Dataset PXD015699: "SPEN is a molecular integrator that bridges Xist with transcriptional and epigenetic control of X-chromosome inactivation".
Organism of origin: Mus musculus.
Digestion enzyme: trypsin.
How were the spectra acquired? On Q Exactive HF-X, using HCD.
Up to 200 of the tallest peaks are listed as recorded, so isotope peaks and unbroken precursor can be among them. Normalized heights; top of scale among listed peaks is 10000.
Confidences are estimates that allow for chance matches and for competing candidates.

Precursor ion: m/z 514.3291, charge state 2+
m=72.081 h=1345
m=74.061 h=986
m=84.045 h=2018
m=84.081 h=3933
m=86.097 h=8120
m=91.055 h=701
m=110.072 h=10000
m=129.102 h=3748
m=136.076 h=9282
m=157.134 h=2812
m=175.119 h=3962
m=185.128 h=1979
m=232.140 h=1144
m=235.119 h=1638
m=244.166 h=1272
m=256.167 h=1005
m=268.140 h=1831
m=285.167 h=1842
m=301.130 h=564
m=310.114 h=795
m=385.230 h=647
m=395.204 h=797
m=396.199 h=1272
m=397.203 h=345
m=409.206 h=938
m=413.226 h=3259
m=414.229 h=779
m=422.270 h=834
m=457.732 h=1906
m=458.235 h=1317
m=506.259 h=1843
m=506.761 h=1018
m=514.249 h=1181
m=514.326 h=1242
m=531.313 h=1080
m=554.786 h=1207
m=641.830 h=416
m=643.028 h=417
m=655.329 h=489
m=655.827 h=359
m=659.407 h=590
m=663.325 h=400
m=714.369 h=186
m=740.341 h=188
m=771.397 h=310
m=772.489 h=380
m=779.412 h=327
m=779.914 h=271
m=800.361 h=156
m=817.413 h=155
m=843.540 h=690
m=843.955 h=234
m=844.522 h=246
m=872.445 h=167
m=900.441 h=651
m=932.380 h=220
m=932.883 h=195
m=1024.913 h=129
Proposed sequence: ALALKEALAK, probable
Molecular formula: C47H86N12O13
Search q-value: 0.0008
Precursor neutral mass: 1026.644 Da
Ion assignments: immonium E-H2O (84.045) | immonium K-NH3 (84.081) | immonium L/I (86.097) | y1-H2O (129.102) | a2 (157.134) | b2 (185.128) | b3 (256.167) | y8++ (422.270) | precursor++ (514.326) | y5 (531.313) | y6 (659.407) | y7 (772.489) | y8 (843.540)